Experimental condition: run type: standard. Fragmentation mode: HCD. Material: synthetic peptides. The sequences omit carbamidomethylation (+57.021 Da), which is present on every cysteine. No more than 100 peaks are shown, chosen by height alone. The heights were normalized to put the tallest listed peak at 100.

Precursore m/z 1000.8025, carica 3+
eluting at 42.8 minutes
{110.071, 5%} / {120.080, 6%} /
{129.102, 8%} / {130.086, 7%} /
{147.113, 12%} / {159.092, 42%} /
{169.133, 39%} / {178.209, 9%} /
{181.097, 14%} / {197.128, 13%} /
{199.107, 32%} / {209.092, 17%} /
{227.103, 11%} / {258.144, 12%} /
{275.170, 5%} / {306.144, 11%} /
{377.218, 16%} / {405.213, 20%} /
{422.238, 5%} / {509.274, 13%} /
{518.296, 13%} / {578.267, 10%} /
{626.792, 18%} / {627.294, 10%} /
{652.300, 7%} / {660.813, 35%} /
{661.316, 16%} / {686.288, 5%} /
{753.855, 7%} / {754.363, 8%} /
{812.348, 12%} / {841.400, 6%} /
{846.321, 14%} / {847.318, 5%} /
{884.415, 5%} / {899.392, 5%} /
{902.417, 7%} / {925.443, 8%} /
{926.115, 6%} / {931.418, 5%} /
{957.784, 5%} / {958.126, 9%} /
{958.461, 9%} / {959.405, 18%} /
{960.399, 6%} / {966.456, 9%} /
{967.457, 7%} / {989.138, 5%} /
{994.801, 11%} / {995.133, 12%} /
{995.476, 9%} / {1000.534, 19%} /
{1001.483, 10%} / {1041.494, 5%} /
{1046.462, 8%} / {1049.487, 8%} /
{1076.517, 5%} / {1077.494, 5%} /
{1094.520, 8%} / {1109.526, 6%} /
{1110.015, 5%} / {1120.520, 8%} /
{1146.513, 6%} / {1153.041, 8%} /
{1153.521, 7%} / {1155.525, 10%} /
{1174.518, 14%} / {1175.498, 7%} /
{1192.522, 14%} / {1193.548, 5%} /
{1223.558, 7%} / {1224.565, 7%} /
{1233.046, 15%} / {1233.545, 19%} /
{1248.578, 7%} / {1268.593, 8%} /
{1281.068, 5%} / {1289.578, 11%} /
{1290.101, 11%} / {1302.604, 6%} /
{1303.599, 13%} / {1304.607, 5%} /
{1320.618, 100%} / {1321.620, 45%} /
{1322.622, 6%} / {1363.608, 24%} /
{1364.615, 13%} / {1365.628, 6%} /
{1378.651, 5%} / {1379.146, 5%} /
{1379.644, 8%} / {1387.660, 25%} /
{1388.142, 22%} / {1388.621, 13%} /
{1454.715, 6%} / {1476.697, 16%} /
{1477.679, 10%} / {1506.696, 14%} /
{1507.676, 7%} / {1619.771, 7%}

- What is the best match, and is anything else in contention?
  EPPVICSHFAQDLWPEQGREDSFQK
Confidence in the match: near certain, 99%

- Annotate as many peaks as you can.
  y11	1320.618
y11 iso1	1321.620
immonium W	159.092
int(PV-CO)	169.133
y11++	660.813
a2	199.107
y23++	1387.660
b23++	1363.608
b4-H2O	405.213
y20++ iso1	1233.545
b2-H2O	209.092
y11++ iso1	661.316
b13-H2O	1476.697
y20++	1233.046
y12	1506.696
y4	509.274
y11-NH3	1303.599
b5-H2O	518.296
int(PV)	197.128
y2-NH3	258.144
parent-H2O+++ iso1	995.133
y1	147.113
b3-H2O	306.144
parent-H2O+++	994.801
b2	227.103
y21++	1289.578
b22++	1290.101
b13-NH3	1477.679
y24+++ iso2	958.461
parent-H2O+++ iso2	995.476
y24+++ iso1	958.126
y8	966.456
y23-H2O++ iso2	1379.644
y19++	1153.041
b10-H2O	1120.520
y12++ iso1	754.363
b18++	1046.462
y9	1094.520
b9-H2O	1049.487
y1-H2O	129.102
b8-H2O	902.417
y13	1619.771
y8 iso1	967.457
y10 iso1	1224.565
y11-NH3++	652.300
y12++	753.855
b11-H2O	1248.578
y10	1223.558
y1-NH3	130.086
y11 iso2	1322.622
y11-H2O	1302.604
y18++	1109.526
immonium F	120.080
y2	275.170
b22-H2O++	1281.068
y24+++	957.784
y11-NH3 iso1	1304.607
y23-H2O++	1378.651
y9-NH3	1077.494
y9-H2O	1076.517
y23-H2O++ iso1	1379.146
immonium H	110.071
y3	422.238